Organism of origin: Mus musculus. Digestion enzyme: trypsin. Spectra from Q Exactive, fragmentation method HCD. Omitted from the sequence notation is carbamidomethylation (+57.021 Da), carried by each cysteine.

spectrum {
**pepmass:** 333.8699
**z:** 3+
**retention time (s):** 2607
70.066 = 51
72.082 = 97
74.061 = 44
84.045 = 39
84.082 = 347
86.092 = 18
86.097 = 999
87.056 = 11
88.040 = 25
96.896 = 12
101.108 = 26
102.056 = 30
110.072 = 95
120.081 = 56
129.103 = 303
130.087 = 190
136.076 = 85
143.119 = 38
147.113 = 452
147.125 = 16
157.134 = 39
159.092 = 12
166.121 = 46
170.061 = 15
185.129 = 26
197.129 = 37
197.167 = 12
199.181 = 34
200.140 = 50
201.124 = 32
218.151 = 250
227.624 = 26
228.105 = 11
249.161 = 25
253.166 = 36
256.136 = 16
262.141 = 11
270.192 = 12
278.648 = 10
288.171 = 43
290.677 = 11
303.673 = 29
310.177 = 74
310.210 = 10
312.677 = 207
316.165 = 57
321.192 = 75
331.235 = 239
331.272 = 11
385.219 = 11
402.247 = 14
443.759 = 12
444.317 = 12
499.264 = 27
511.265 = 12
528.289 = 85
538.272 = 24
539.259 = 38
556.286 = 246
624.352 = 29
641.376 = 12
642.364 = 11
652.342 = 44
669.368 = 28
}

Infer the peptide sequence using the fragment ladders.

Precursor (3+) at m/z 333.8699: neutral mass 998.588 Da.

y-ion series, C-terminus onward, starting at 19.018 (water plus a proton):
y1 147.113: +128.095 = K
y2 218.151: +71.038 = A
y3 331.235: +113.084 = L/I
y4 444.317: +113.082 = L/I
The gap from the last y ion to the whole peptide (MH+) is 555.28, which corresponds to unidentified residues

With a proton (1.007) as the starting point, the b ladder from the N-terminus reads:
b2 270.192: +269.185 = tentatively L/I + R, order unknown
b3 385.219: +115.027 = D
b4 499.264: +114.045 = N
b5 556.286: +57.022 = G
b6 669.368: +113.082 = L/I
What remains between the final b ion and the whole peptide (MH+, less water)? 312.22 = perhaps R + R

Combined: [269.185 Da]DNGLLAK. These steps give only the mass of each gap. L = Leu or Ile.

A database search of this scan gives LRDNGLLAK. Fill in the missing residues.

The gap of 269.185 is LR, calculated 269.185.
Total: 998.587 Da calculated, 998.588 Da from the precursor.

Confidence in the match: near certain
Labelled peaks:
- 74.061: y1++
- 84.082: K-NH3 immonium
- 86.097: L/I immonium
- 87.056: N immonium
- 88.040: D immonium
- 101.108: K immonium
- 129.103: y1-H2O+
- 130.087: y1-NH3+
- 147.113: y1+
- 157.134: LA-CO internal
- 166.121: y3++
- 185.129: LA internal
- 200.140: y2-H2O+
- 201.124: y2-NH3+
- 218.151: y2+
- 253.166: b2-NH3+
- 270.192: b2+
- 278.648: b5++
- 331.235: y3+
- 385.219: b3+
- 443.759: y8++
- 444.317: y4+
- 499.264: b4+
- 528.289: a5+
- 538.272: b5-H2O+
- 539.259: b5-NH3+
- 556.286: b5+
- 641.376: a6+
- 652.342: b6-NH3+
- 669.368: b6+